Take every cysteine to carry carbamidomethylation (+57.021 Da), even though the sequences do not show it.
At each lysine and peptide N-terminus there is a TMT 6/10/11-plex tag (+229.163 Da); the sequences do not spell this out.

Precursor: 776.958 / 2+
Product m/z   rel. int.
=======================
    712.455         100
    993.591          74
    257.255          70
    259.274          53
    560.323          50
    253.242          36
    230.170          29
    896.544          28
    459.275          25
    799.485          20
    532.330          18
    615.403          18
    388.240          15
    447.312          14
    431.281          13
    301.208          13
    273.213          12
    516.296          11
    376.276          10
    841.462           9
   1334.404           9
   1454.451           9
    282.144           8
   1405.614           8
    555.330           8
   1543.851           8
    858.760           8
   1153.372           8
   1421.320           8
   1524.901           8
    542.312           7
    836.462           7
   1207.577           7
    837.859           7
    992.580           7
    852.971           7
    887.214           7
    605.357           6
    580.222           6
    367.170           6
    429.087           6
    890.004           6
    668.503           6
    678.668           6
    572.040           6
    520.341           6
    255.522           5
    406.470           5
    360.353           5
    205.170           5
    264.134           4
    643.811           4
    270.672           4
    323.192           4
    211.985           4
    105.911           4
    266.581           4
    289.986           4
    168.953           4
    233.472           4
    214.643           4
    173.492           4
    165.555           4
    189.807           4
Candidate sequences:
  ASATPPSPPAAK [99%]
Mods: only the fixed ones; Matched intensity: 54%; Cleavages seen: 10 of 11; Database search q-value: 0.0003; From protein: Histone H2A (MGAL_10B002524, A0A8B6DKU4); Species: Mytilus galloprovincialis; Residues whose order the peaks leave open: P9-A10
Peaks accounted for: 376.276 y1 | 447.312 y2 | 615.403 y4 | 712.455 y5 | 799.485 y6 | 896.544 y7 | 993.591 y8 | 301.208 b1 | 388.240 b2 | 459.275 b3 | 560.323 b4 | 841.462 b7 | 542.312 b4-H2O | 273.213 a1 | 431.281 a3 | 532.330 a4 | 264.134 int(PPS-H2O) | 282.144 int(PPS) | 230.170 whole tag

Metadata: This sample is of Mytilus galloprovincialis origin. Sample conditions: run type: fraction series; material: gills; mixed conditions: control, solvent control (acetone) and TDCPP 10 µg/L at 7 and 28 days; extract: high pH reversed-phase peptide fraction; fraction: fraction 5. Proteins were subjected to digestion with trypsin. Mass spectrometer used: LTQ Orbitrap Elite.